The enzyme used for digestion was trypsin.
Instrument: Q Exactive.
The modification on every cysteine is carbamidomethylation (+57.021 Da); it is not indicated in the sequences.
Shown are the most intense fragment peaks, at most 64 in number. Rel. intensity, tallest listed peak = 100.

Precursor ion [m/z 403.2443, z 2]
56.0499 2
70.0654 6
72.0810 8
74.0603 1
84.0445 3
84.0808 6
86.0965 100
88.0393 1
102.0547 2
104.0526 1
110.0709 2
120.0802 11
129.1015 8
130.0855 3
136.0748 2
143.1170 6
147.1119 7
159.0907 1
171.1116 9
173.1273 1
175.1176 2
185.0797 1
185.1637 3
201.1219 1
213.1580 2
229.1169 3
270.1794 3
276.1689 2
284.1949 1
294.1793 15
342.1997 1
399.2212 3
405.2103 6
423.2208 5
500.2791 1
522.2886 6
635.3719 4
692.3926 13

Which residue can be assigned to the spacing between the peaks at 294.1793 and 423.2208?
They sit 129.0415 apart, and that matches glutamate (E) (residue mass 129.0426).

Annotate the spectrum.
y1 +K: 147.1119
y2 +F: 294.1793
y3 +E: 423.2208
y4 +V: 522.2886
y5 +L: 635.3719
y6 +G: 692.3926
b2 +LG: 171.1116
b3 +L: 284.1949
y1-H2O: 129.1015
y1-NH3: 130.0855
y2-H2O: 276.1689
y3-H2O: 405.2103
a2: 143.1170
internal LV-CO: 185.1637
internal VE-CO: 201.1219
internal LV: 213.1580
internal VE: 229.1169
internal GLV: 270.1794
internal LVE: 342.1997
internal GLVE: 399.2212
Imm-V: 72.0810
Imm-E-H2O: 84.0445
Imm-K-NH3: 84.0808
Imm-L/I: 86.0965
Imm-E: 102.0547
Imm-F: 120.0802

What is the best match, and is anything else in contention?
LGLVEFK (high)

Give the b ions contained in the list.
b2 and b3.

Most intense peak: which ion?
The identity of the m/z 86.0965 peak is Imm-L/I: the immonium ion of leucine or isoleucine.

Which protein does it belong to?
Calpain-2 catalytic subunit (CAPN2, A0A671TFU1), residues 580 to 586 (not unique: other genes encoding it, 1).